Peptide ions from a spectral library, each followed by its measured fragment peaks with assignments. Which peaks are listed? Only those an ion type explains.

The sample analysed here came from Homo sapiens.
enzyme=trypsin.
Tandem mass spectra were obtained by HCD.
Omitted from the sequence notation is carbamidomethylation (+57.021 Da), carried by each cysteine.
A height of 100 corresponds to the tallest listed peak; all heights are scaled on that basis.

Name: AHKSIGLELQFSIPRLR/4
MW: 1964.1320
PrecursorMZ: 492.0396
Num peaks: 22
110.072 17 Imm-H
120.081 33 Imm-F
143.118 17 IG-CO internal
171.113 9 IG internal
175.119 20 y1
209.103 34 b2
242.150 9 LQ internal
271.182 11 y4^2
371.239 20 y6^2
444.774 73 y7^2
499.799 15 y8-H2O^2
500.290 46 y8-NH3^2
508.804 88 y8^2
524.331 27 y4-NH3
541.359 15 y4
565.346 100 y9^2
594.335 14 b6
620.862 30 y10-H2O^2
629.867 71 y10^2
714.919 19 y12^2
723.458 19 y6-H2O
836.460 9 b8
Estimated confidence: high

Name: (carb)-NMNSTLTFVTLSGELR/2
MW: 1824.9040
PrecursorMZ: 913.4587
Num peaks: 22
120.080 40 Imm-F
173.128 12 VT-CO internal
175.119 55 y1
201.123 27 VT internal
215.138 19 TL internal
261.102 22 a2
272.070 16 b2-NH3
288.203 32 y2
289.096 100 b2
386.111 15 b3-NH3
403.138 15 b3
474.268 11 y4
561.297 41 y5
674.380 19 y6
775.431 60 y7
874.498 50 y8
1021.563 55 y9
1122.614 98 y10
1235.694 49 y11
1336.751 17 y12
1423.780 32 y13
1537.818 48 y14
Estimated confidence: high